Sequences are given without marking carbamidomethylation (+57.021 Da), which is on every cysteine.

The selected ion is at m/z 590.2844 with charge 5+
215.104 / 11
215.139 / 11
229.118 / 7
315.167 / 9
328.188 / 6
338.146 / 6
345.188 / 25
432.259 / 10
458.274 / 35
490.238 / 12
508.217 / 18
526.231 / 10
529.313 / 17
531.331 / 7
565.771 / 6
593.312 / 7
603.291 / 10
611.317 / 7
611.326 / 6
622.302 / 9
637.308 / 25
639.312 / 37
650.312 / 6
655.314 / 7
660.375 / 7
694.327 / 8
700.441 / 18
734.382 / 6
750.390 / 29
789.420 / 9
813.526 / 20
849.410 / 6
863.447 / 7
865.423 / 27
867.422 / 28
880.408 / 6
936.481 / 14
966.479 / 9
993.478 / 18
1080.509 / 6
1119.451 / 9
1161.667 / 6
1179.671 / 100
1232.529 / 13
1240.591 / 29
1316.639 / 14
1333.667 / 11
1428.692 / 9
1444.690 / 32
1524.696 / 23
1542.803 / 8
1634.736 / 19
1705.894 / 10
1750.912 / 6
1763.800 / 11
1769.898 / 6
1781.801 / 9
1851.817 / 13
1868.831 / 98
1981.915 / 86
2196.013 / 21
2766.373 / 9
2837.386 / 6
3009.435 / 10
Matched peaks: 490.24 y4; 637.31 y5; 750.39 y6; 865.42 y7; 993.48 y8; 565.77 y9^2; 694.33 y11^2; 1524.70 y12; 1781.80 y14; 1868.83 y15; 1981.92 y16; 2196.01 y18; 338.15 b3; 526.23 b5; 639.31 b6; 867.42 b8; 1240.59 y10-H2O; 1634.74 y13-H2O; 1763.80 y14-H2O; 1851.82 y15-NH3; 508.22 b5-H2O; 734.38 b7-H2O; 849.41 b8-H2O; 611.32 a6; 215.10 int DV; 215.14 int TL; 229.12 int LD; 328.19 int LDV
Ranking:
  EAHSTLLDVLSEQHEQHQDLFNSNR (prob. 99%)
Mods: none; Elemental formula: C124H191N39O45; Calculated monoisotopic mass: 2946.3856 Da; Mass error: -0.0 ppm; Explained intensity: 54%; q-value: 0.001; Precursor neutral mass: 2946.386 Da; Order not shown by the fragments: E1-H3, S4-T5, E12-Q13, E15-Q16, N22-R25

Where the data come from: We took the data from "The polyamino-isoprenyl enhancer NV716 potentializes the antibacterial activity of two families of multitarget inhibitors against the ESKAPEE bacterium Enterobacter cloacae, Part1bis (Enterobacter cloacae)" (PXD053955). The specimen is from Enterobacter cloacae. Sample details: strain: ATCC 23355; material: cell lysate; extract: streptavidin enrichment of click-labelled proteins. Protein cleavage by trypsin. Instrument of acquisition: Q Exactive Plus. Multiply charged fragments may be listed at their singly charged m/z, since the data were charge-deconvoluted.